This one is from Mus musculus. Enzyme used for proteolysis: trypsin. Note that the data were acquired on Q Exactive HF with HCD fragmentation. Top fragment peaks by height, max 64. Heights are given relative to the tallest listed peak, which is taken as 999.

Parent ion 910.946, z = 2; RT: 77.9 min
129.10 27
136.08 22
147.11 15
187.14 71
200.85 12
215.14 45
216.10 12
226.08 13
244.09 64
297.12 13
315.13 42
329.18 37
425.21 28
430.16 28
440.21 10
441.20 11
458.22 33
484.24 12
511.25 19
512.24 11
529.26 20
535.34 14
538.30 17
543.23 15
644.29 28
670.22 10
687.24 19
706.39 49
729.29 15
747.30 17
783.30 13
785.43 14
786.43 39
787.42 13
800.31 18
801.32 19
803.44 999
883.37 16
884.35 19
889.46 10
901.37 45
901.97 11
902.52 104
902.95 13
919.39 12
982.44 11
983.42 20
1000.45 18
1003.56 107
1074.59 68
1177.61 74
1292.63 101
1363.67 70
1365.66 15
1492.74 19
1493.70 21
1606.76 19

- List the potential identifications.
  TLNEADCATVPPAIRSY
Match probability: 0.99

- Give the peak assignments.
  imm Y = 136.08 | a2 = 187.14 | b2 = 215.14 | internal NE-28 = 216.10 | internal NE-18 = 226.08 | internal NE = 244.09 | internal NEA-18 = 297.12 | internal NEA = 315.13 | b3 = 329.18 | y3 = 425.21 | internal NEAD = 430.16 | b4-18 = 440.21 | b4-17 = 441.20 | b4 = 458.22 | b5-18 = 511.25 | b5-17 = 512.24 | b5 = 529.26 | internal PPAIR = 535.34 | y4 = 538.30 | b6 = 644.29 | y6 = 706.39 | b7-18 = 729.29 | b7 = 747.30 | y7-18 = 785.43 | b8-17 = 801.32 | y7 = 803.44 | b9-18 = 901.37 | b9 = 919.39 | b10-18 = 1000.45 | y9 = 1003.56 | y10 = 1074.59 | y11 = 1177.61 | y12 = 1292.63 | y13 = 1363.67 | y15 = 1606.76

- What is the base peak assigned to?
  The m/z 803.44 peak is y7, meaning the last 7 residues (PPAIRSY), charge 1+.

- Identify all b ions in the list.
  b2, b3, b4, b5, b6, b7 and b9.